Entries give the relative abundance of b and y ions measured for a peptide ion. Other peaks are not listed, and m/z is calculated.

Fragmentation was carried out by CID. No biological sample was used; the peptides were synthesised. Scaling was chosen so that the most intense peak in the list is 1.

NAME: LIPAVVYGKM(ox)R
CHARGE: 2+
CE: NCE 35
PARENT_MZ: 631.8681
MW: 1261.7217
mz;Abundance;assignment
518.784;1.00;y9^2+
1036.561;0.06;y9
670.334;0.05;y5
769.403;0.05;y6
507.271;0.03;y4
434.739;0.03;y7^2+
868.471;0.02;y7
575.326;0.01;y10^2+
494.334;0.01;b5
593.402;0.01;b6
939.508;0.01;y8
470.258;0.01;y8^2+
756.465;0.01;b7
227.175;0.01;b2
450.249;0.01;y3
941.582;0.01;b9
322.154;0.01;y2
1088.617;0.01;b10
395.265;0.01;b4
471.295;0.01;b9^2+
813.487;0.01;b8
335.671;0.01;y5^2+
385.205;0.01;y6^2+
324.228;0.01;b3
1149.645;0.01;y10

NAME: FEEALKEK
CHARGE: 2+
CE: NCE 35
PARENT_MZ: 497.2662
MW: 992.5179
mz;Abundance;assignment
717.414;1.00;y6
277.118;0.42;b2
718.377;0.32;b6
588.372;0.25;y5
847.420;0.15;b7
517.334;0.13;y4
406.161;0.10;b3
846.457;0.10;y7
404.250;0.09;y3
423.732;0.08;y7^2+
424.213;0.08;b7^2+
477.198;0.07;b4
590.282;0.05;b5
276.155;0.04;y2
359.211;0.03;y6^2+
359.692;0.03;b6^2+
259.171;0.02;y4^2+
147.113;0.01;y1

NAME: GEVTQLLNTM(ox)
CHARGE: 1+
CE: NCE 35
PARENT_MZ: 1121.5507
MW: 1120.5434
mz;Abundance;assignment
956.505;1.00;b9
741.414;0.88;b7
855.457;0.40;b8
628.330;0.29;b6
607.312;0.20;y5
836.418;0.14;y7
494.228;0.11;y4
735.371;0.10;y6
935.487;0.06;y8
381.144;0.02;y3